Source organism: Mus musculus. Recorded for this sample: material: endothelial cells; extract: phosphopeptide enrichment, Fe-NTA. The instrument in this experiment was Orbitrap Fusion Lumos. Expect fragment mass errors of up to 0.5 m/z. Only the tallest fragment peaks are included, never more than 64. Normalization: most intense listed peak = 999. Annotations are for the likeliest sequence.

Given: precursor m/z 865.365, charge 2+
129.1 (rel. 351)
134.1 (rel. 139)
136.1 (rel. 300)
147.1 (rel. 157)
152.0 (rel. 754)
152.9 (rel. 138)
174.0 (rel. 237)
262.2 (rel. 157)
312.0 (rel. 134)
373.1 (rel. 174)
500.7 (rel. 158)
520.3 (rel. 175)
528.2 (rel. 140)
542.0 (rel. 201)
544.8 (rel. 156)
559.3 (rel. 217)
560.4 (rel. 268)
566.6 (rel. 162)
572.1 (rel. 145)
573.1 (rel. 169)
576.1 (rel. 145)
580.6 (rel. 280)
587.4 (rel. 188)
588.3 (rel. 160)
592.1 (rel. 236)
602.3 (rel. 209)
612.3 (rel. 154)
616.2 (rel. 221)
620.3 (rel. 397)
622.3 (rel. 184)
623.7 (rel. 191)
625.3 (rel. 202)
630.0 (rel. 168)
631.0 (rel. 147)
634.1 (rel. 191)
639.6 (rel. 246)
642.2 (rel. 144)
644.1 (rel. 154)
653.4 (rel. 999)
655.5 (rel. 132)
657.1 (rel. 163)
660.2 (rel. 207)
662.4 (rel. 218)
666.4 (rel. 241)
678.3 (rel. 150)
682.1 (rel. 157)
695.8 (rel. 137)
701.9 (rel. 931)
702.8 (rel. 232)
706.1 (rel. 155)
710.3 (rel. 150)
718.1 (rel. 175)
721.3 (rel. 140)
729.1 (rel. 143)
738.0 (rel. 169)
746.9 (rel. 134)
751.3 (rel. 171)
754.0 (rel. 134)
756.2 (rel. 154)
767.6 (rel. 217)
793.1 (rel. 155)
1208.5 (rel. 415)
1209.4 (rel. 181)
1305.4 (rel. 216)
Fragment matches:
y1 +K: 147.1
y2 +D: 262.2
y4 +EE: 520.3
b6: 622.3
y1-H2O: 129.1
y10-H3PO4: 1208.5
y11-H3PO4++: 653.4
y12-H3PO4++: 701.9
Y immonium: 136.1
Leading candidate: TKPPPTYES[Phospho]EEEDK [good]
Elemental formula: C71H109N16O32P
Explained intensity: 26%
Cleavages seen: 4 of 13
Source protein: Bromodomain-containing protein 4 (Brd4, Q9ESU6)
Location: 594-607
Organism: Mus musculus